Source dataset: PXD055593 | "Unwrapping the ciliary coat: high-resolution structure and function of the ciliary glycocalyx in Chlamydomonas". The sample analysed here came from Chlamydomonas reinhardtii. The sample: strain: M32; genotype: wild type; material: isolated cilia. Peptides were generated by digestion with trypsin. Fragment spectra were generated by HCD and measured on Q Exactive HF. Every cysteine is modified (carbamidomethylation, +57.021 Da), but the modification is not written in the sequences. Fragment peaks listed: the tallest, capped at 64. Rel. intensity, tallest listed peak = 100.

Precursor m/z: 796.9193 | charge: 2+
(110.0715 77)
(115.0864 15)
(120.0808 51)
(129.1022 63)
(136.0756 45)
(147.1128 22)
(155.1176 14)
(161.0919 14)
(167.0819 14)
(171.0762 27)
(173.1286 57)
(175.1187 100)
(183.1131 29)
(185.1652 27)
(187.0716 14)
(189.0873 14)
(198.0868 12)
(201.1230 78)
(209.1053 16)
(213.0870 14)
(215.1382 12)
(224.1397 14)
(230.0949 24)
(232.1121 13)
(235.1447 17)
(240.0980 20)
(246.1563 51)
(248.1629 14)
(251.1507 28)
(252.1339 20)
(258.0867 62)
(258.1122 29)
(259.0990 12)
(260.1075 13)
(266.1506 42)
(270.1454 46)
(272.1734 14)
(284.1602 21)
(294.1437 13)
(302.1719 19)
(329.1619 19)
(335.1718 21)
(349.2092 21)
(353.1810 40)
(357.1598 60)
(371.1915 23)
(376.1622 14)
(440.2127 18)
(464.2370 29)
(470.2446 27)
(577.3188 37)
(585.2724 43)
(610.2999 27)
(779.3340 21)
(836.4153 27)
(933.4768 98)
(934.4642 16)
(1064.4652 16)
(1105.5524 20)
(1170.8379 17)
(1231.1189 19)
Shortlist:
1. ISSTVTAPCVLDTTK, 99%
Mods: only the fixed ones; Theoretical neutral mass: 1591.8127 Da; Error: +7.1 ppm; Matched intensity: 41%; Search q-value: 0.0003; Observed mass: 1591.824 Da; Order not shown by the fragments: I1-S2, S3-V5, T6-A7, C9-V10
Annotated peaks:
y1 147.1128
y2 248.1629
y3 349.2092
y4 464.2370
y5 577.3188
y7 836.4153
y8 933.4768
y10 1105.5524
b2 201.1230
y1-18 129.1022
b2-18 183.1131
b3-18 270.1454
b4-18 371.1915
a2 173.1286
internal TVT-18 284.1602
internal TVT 302.1719
internal PCV 357.1598
internal PCVL 470.2446
internal PCVLD 585.2724